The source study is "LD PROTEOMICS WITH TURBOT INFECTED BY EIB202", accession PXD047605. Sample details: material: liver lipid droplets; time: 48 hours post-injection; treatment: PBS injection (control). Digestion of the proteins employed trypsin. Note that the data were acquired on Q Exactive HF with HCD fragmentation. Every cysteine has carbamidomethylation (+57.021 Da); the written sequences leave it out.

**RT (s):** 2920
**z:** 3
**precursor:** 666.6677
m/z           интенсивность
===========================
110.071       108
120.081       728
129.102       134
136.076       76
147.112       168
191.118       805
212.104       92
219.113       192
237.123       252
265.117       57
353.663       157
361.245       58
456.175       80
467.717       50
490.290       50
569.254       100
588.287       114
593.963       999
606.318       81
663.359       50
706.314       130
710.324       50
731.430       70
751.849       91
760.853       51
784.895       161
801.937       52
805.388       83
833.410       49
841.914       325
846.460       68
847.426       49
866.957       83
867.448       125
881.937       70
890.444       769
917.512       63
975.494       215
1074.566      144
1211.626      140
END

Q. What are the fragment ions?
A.
  110.071 immonium H
  120.081 immonium F
  129.102 y1-H2O
  147.112 y1
  191.118 a2
  212.104 int PN
  219.113 b2
  361.245 y3
  456.175 int PNDE
  490.290 y4
  569.254 int PNDEL
  593.963 y15+++
  606.318 y10++
  706.314 int PNDELH
  731.430 y6
  784.895 y13++
  833.410 y14-NH3++
  841.914 y14++
  846.460 y7
  881.937 y15-NH3++
  890.444 y15++
  975.494 y8
  1074.566 y9
  1211.626 y10

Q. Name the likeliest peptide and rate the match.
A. AFPNDELHVEDLQETIK 0.99